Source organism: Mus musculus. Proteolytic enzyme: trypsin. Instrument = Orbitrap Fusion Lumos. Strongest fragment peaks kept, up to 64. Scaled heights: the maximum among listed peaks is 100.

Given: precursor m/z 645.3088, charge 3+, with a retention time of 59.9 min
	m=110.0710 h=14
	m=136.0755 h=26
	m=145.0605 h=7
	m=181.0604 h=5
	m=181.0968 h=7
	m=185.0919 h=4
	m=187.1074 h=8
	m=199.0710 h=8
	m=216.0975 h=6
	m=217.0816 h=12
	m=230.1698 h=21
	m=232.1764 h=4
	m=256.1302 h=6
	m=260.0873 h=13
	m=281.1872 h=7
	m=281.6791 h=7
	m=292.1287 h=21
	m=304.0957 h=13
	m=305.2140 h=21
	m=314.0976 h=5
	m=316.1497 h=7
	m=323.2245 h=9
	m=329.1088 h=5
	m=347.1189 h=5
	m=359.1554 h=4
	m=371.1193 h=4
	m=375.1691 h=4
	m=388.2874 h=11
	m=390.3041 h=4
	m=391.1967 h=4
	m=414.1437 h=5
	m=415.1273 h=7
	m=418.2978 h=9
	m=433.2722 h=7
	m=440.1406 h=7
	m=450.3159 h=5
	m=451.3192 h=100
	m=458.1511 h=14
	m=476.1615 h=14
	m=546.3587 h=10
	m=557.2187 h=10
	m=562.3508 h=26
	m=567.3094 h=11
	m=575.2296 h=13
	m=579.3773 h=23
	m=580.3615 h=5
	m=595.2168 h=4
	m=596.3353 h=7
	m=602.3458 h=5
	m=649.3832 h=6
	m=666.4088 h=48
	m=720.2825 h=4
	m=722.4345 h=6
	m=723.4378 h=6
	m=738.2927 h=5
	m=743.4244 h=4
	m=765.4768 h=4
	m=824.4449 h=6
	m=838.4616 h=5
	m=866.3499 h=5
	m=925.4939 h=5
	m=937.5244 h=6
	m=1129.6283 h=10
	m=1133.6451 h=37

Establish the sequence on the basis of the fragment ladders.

For the precursor at m/z 645.3088 in charge state 3+, the neutral mass is 1932.905 Da.

The y ions, taken from the C-terminus, build up from water plus a proton (19.018):
y1 451.3192: +432.3014 = K(+304.21)
y2 579.3773: +128.0581 = Q
y3 666.4088: +87.0315 = S
y4 765.4768: +99.0680 = V
y6 937.5244: +172.0476 = a gap that may be D + G (this step gives no order)
Subtract the last y ion from the whole peptide (MH+): 996.39 = a gap, not read here

b series from the N-terminal end, starting value H+ (1.007):
b2 145.0605: +144.0532 = a gap that may be G + S (this step gives no order)
b3 260.0873: +115.0268 = D
b4 347.1189: +87.0316 = S
b5 476.1615: +129.0426 = E
b6 575.2296: +99.0681 = V
b7 738.2927: +163.0631 = Y
b8 866.3499: +128.0572 = Q

From b 866.3499, y 937.5244 and the neutral mass: 131.04 = M

From these steps alone: [144.0532]DSEVYQM[172.0476]VSQK(+304.21).

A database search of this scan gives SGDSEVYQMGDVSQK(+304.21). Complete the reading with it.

- SG: calculated 144.053, observed 144.0532
- GD: calculated 172.048, observed 172.0476
Whole peptide: calculated 1932.906 Da, measured 1932.905.

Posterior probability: 99%
Matched peaks: 451.32: y1+ +K(+304.21); 579.38: y2+ +Q; 666.41: y3+ +S; 765.48: y4+ +V; 937.52: y6+ +GD; 145.06: b2+ +SG; 260.09: b3+ +D; 347.12: b4+ +S; 476.16: b5+ +E; 575.23: b6+ +V; 738.29: b7+ +Y; 866.35: b8+ +Q; 562.35: y2-NH3+; 281.68: y2-NH3++; 649.38: y3-NH3+; 329.11: b4-H2O+; 458.15: b5-H2O+; 557.22: b6-H2O+; 720.28: b7-H2O+; 187.11: internal VS; 199.07: internal SE-H2O; 216.10: internal SQ; 217.08: internal SE; 292.13: internal YQ; 304.10: internal MGD; 316.15: internal SEV; 359.16: internal GDVS; 391.20: internal VYQ; 136.08: imm(Y); 305.21: tag ion